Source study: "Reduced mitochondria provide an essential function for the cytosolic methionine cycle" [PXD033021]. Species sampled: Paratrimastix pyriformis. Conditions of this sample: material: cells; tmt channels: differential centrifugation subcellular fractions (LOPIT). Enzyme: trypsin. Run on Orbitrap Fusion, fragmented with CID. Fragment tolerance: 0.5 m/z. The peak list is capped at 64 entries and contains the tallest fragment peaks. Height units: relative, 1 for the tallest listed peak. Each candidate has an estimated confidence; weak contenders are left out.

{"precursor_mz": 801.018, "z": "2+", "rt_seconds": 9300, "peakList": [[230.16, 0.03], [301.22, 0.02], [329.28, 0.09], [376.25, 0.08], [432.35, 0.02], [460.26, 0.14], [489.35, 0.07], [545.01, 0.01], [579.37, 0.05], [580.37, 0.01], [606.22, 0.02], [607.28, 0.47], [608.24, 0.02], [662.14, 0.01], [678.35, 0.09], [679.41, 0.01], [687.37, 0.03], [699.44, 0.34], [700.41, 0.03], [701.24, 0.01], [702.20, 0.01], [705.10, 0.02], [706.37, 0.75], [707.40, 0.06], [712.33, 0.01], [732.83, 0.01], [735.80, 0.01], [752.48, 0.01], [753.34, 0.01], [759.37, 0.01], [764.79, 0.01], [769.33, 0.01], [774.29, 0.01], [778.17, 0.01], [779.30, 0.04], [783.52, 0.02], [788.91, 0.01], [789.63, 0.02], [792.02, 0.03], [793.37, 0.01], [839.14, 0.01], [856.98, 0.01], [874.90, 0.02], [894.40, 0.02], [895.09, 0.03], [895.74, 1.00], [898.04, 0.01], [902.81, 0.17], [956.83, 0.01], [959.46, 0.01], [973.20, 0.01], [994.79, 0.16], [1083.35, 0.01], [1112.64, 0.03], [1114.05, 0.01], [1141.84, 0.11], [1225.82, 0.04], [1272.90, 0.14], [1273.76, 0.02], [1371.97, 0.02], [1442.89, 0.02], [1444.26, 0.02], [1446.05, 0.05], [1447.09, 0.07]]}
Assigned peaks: a1 301.22 | b1 329.28 | y1 376.25 | b2 460.26 | y2 489.35 | a3 579.37 | b3 607.28 | b3 13C 608.24 | a4 678.35 | y4 699.44 | y4 13C 700.41 | b4 706.37 | b4 13C 707.40 | precursor-H2O^2 792.02 | y6 895.74 | b6 902.81 | y7 994.79 | b8 1112.64 | y8 1141.84 | b9 1225.82 | y9 1272.90 | y9 13C 1273.76
Call: (+229.16)-VMFVPVPLLK(+229.16) [0.99]
Calculated monoisotopic mass: 1600.0192 Da
Matched intensity: 84%
Cleavages seen: 7 of 9
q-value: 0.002
Source protein: 40S ribosomal protein S7 (PAPYR_4824, A0ABQ8UJ93)
Cleavage: one end was not made by the enzyme
Order not fixed by the main ion series: P5-V6, P7-L8